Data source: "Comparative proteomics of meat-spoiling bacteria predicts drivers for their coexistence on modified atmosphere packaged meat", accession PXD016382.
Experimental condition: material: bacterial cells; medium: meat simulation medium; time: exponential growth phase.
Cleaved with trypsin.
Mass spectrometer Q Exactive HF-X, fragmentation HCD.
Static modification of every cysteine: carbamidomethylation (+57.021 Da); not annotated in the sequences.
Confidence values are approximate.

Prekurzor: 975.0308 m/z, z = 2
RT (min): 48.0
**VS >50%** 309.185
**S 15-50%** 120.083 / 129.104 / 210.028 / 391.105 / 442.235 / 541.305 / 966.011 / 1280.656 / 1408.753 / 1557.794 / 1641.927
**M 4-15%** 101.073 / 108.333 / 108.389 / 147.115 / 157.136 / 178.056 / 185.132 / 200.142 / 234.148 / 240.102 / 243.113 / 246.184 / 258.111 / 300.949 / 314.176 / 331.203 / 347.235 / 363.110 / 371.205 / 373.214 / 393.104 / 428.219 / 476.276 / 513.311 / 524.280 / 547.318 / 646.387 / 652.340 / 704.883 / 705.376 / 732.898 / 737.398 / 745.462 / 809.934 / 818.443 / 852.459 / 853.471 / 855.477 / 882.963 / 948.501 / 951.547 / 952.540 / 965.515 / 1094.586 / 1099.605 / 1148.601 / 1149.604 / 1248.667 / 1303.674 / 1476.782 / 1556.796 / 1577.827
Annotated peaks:
y1+	147.115
y2+	246.184
y3+	347.235
y4+	476.276
y5+	547.318
y6+	646.387
y7+	745.462
y10+	1094.586
y12+	1280.656
y13+	1408.753
y13++	704.883
y15++	818.443
y16++	882.963
b2+	185.132
b3+	314.176
b4+	442.235
b5+	541.305
b8+	855.477
b12+	1303.674
b12++	652.340
b14++	737.398
y1-H2O+	129.104
y15-NH3++	809.934
b5-NH3+	524.280
a2+	157.136
a5+	513.311
imm. Q	101.073
imm. F	120.083
Sequence: ALEQVKGESFDVVAETVK
Confidence: 99%
Runners-up: none
Modifications: none | Monoisotopic mass: 1948.0153 Da | Error: +16.3 ppm | Matched intensity: 41% | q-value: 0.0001 | Protein match: UPF0210 protein BTBSAS_10170 (BTBSAS_10170, A0A1D2KX52) | Protein positions: 226-243 | Organism: Brochothrix thermosphacta | Precursor neutral mass: 1948.047 Da